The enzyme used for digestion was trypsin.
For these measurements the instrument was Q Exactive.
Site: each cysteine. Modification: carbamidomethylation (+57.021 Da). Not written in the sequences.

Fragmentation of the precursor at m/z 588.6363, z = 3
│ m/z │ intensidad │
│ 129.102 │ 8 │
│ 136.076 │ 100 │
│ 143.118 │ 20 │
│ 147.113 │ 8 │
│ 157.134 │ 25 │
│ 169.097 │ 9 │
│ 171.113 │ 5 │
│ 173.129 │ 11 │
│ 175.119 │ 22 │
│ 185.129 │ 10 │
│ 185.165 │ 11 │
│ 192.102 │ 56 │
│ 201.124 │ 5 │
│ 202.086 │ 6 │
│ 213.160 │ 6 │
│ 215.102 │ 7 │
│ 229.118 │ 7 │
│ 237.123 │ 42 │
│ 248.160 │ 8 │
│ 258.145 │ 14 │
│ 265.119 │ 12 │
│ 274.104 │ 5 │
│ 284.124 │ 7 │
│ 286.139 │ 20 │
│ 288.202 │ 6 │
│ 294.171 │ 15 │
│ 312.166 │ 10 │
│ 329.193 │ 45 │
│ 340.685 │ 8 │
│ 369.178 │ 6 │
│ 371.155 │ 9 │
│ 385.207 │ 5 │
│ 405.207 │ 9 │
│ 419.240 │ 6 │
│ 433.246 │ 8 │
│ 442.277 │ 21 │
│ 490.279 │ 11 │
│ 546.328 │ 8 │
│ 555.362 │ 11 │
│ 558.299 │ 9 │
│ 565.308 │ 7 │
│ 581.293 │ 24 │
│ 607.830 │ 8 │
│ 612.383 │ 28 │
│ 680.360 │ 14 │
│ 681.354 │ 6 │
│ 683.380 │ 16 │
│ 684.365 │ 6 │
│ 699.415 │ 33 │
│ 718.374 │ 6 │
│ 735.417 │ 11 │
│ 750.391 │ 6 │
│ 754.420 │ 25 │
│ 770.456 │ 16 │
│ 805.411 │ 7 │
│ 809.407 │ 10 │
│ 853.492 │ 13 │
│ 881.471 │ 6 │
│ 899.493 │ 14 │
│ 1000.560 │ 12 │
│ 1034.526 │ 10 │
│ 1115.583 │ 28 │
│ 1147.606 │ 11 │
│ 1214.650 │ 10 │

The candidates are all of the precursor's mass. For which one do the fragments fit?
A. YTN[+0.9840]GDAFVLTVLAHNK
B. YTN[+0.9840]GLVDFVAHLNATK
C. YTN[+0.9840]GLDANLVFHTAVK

Final answer: B, YTN[+0.9840]GLVDFVAHLNATK.

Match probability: 95%
Fragment annotation:
y1-H2O 129.102
imm Y 136.076
y1 147.113
a2 237.123
y2 248.160
b2 265.119
int. TN[+0.9840]G 274.104
int. N[+0.9840]GL 286.139
int. N[+0.9840]GLV 385.207
y4 433.246
y5 546.328
y10^2+ 558.299
y11^2+ 607.830
y6 683.380
y13-NH3^2+ 684.365
y14^2+ 750.391
y7 754.420
b15^2+ 809.407
y8 853.492
y9 1000.560
y10 1115.583
y11 1214.650